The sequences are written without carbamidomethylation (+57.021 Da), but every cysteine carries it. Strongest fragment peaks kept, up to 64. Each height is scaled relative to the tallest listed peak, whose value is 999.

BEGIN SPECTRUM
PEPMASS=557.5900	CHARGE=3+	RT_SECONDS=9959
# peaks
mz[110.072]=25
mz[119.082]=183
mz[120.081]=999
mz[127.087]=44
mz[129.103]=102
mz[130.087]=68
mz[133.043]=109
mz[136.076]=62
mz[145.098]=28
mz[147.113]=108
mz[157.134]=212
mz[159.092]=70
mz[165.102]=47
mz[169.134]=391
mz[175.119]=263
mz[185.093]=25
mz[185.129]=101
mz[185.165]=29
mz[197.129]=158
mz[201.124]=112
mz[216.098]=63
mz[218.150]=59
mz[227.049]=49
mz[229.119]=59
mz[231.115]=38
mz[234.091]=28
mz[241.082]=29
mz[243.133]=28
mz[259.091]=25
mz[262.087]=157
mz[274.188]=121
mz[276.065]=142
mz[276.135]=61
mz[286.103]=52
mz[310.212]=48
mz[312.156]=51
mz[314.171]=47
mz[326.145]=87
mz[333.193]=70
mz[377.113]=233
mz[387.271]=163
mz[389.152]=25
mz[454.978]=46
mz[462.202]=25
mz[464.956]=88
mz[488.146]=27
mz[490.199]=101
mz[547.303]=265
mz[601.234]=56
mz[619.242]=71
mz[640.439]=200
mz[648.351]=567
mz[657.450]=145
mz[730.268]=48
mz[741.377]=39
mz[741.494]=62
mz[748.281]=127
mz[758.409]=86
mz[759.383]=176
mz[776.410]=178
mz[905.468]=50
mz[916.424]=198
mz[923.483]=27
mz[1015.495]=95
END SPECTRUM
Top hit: TCDLEEFQTCLVR
Confidence: near certain
Theoretical neutral mass: 1669.7440 Da | Intensity explained: 57% | Protein match: Zinc phosphodiesterase ELAC protein 2 (ELAC2, Q9BQ52) | Residues: 631-643 | Protein's organism: Homo sapiens | Neutral mass: 1669.748 Da | Order taken from the database: T1-C2
Peak assignments: 120.081 -> imm(F) | 648.351 -> y5 | 547.303 -> y4 | 175.119 -> y1 | 377.113 -> b3 | 776.410 -> y6 | 759.383 -> y6-NH3 | 387.271 -> y3 | 262.087 -> b2 | 276.065 -> int. CD | 748.281 -> b6 | 274.188 -> y2 | 201.124 -> int. DL-CO | 133.043 -> imm(C(cam)) | 490.199 -> b4 | 619.242 -> b5 | 276.135 -> int. FQ | 229.119 -> int. DL | 601.234 -> b5-H2O | 905.468 -> y7-H2O | 730.268 -> b6-H2O | 241.082 -> int. EE-H2O | 234.091 -> a2 | 243.133 -> int. LE | 923.483 -> y7 | 462.202 -> a4 | 259.091 -> int. EE | 389.152 -> int. CDL

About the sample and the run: Taxon: Homo sapiens. Sample details: strain: HEK293T; material: cells; method: Q Exactive, data-dependent MS/MS. Cleaved with trypsin. Fragmentation = HCD.